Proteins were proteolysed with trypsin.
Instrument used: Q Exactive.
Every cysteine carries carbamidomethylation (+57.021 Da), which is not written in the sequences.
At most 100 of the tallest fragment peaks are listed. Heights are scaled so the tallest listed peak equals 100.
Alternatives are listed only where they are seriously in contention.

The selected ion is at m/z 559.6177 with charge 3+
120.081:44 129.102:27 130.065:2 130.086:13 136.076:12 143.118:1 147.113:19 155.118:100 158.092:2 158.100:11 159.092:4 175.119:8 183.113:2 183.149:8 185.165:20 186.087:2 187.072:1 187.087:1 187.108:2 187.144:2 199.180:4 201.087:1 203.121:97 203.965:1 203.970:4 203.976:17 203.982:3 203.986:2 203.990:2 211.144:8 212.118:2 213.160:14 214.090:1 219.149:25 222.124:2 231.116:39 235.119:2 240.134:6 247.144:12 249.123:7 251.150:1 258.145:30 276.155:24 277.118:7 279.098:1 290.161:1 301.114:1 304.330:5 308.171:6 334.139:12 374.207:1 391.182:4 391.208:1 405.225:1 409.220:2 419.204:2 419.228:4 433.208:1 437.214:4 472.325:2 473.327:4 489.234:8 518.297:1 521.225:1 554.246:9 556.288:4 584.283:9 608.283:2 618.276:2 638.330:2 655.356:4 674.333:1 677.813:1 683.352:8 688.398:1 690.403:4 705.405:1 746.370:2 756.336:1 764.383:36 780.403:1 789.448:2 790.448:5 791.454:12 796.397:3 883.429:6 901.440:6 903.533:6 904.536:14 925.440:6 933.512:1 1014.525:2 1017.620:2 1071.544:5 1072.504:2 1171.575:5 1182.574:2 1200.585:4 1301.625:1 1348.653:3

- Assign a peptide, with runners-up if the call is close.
  VMVFEGLHPIYDEK, probability 99%

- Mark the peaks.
  120.081 (imm(F)); 129.102 (y1-H2O); 130.086 (y1-NH3); 136.076 (imm(Y)); 147.113 (y1); 183.149 (int. PI-CO); 187.072 (int. EG); 203.121 (a2); 211.144 (int. PI); 219.149 (int. VF-CO); 231.116 (b2); 235.119 (int. HP); 247.144 (int. VF); 249.123 (int. FE-CO); 251.150 (int. LH); 258.145 (y2-H2O); 276.155 (y2); 277.118 (int. FE); 279.098 (int. YD); 308.171 (int. GLH); 334.139 (int. FEG); 374.207 (int. PIY); 391.182 (y3); 405.225 (int. GLHP); 433.208 (int. VFEG); 437.214 (int. EGLH); 489.234 (int. PIYD); 521.225 (int. IYDE); 554.246 (y4); 618.276 (int. PIYDE); 674.333 (y11^2+); 746.370 (y6-H2O); 764.383 (y6); 883.429 (y7-H2O); 901.440 (y7); 1014.525 (y8); 1071.544 (y9); 1182.574 (y10-H2O); 1200.585 (y10)